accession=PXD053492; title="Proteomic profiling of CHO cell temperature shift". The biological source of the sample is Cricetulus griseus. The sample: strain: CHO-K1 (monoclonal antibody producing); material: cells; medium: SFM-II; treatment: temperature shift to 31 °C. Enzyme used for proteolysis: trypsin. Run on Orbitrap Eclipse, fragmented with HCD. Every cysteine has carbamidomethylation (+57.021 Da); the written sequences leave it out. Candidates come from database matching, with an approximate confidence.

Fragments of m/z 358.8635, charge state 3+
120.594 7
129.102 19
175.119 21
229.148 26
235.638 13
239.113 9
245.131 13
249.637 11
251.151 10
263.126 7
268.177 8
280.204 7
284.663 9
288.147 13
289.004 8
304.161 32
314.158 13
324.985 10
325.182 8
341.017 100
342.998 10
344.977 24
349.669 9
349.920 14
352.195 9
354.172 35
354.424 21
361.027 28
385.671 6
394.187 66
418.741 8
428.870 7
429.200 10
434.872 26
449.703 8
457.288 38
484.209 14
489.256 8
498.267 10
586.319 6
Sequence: THLHEPGKR - high
Modified residues: none
Theoretical neutral mass: 1073.5730 Da
Cleavages seen: 6 of 8
Precursor neutral mass: 1073.569 Da
Residues whose order the peaks leave open: P6-K8
Annotation:
120.594 7 ?
129.102 19 ?
175.119 21 y1+
229.148 26 y4++
235.638 13 ?
239.113 9 b2+
245.131 13 b4++
249.637 11 ?
251.151 10 ?
263.126 7 ?
268.177 8 ?
280.204 7 ?
284.663 9 y5-H2O++
288.147 13 ?
289.004 8 ?
304.161 32 ?
314.158 13 ?
324.985 10 ?
325.182 8 y8+++
341.017 100 ?
342.998 10 ?
344.977 24 ?
349.669 9 ?
349.920 14 ?
352.195 9 b3+
354.172 35 ?
354.424 21 ?
361.027 28 ?
385.671 6 ?
394.187 66 ?
418.741 8 y7++
428.870 7 ?
429.200 10 ?
434.872 26 ?
449.703 8 ?
457.288 38 y4+
484.209 14 ?
489.256 8 b4+
498.267 10 ?
586.319 6 ?